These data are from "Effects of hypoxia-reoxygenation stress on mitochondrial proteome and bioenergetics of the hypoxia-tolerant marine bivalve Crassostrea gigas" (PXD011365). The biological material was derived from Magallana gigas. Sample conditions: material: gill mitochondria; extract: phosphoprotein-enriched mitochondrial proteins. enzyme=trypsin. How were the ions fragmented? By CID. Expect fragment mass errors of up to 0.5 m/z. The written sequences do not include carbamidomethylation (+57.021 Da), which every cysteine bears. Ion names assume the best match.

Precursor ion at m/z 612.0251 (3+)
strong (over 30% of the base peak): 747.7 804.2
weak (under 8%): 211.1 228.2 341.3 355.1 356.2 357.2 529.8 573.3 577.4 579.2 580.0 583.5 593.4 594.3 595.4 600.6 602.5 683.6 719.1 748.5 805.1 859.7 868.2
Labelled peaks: b2+ 228.2, y16+++ 579.2, y13++ 719.1, y14++ 747.7, y15++ 804.2, y16++ 868.2
Assignment: VQIGADLAQLMAHLLLK
Conf.: probable, 90%
Mods: none
Monoisotopic mass: 1833.0546 Da
Cleavages seen: 4 of 16
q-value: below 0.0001
Neutral mass: 1833.053 Da